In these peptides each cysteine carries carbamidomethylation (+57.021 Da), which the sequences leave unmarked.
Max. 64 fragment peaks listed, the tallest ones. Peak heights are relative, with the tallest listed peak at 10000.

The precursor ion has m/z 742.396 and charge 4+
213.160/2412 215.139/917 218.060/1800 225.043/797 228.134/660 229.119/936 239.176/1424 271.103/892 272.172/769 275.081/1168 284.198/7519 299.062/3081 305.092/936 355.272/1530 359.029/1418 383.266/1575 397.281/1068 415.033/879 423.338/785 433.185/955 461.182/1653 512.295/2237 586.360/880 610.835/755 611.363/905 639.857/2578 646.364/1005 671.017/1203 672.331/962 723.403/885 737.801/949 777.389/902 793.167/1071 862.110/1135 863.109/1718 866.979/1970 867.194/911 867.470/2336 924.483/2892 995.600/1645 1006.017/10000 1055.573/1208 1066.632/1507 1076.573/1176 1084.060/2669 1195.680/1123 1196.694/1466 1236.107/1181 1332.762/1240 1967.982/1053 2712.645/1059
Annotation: 213.160 (int LV); 218.060 (int GC); 275.081 (int GCG); 284.198 (b3); 305.092 (int SGC); 355.272 (a4); 383.266 (b4); 397.281 (int ALVL); 512.295 (y4); 611.363 (y5); 671.017 (y18+++); 862.110 (y24+++); 866.979 (y16++); 924.483 (y17++); 995.600 (y9); 1006.017 (y18++); 1066.632 (y10); 1084.060 (y20++); 1195.680 (y11); 1236.107 (y23++)
Possible identities:
1) VALVLSGCGVYDGTEIHEASAILVHLSR | very strong, 99%
Formula: C130H212N36O41S
Calculated mass: 2965.5331 Da
Explained intensity: 55%
Bonds covered: 12 of 27
Order not shown by the fragments: V1-L3, S6-C8, G9-V10, G13-H17, S20-L23, H25-R28

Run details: Sample from Mus musculus. Sample conditions: material: brain tryptic digest; dose: 100 ng peptide injected. The sample was digested using trypsin. Fragment spectra were generated by HCD and measured on Q Exactive.